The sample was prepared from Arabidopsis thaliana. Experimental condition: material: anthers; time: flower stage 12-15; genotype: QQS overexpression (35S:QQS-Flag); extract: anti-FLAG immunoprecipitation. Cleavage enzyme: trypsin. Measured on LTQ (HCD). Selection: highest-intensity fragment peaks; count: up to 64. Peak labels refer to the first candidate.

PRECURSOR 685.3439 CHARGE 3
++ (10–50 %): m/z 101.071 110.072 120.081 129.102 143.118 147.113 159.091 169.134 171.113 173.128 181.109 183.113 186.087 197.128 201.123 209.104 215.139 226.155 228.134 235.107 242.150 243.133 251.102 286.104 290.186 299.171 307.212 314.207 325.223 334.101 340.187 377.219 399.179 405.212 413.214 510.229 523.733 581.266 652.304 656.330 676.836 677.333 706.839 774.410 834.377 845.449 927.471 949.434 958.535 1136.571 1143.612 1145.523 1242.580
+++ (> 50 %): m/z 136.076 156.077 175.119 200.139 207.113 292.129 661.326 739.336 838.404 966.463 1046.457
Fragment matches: [(101.071, "imm Q"), (110.072, "imm H"), (173.128, "a2"), (175.119, "y1"), (183.113, "b2-18"), (201.123, "b2"), (314.207, "b3"), (656.330, "y5"), (706.839, "y13^2")]
Assignment: SLLEAQNADGQSALHLAC[+57.0215]R (confidence 90%)
Mass error: +4.3 ppm
Intensity explained: 13%
Bond coverage: 5 of 18
Measured neutral mass: 2053.010 Da
Looks chimeric with: SFGLQVSAAGYDR [z=2] - b2 235.107, b3 292.129, b4 405.212, y4 510.229, y5 581.266, y6 652.304, y7 739.336, y8 838.404, y9 966.463, y11 1136.571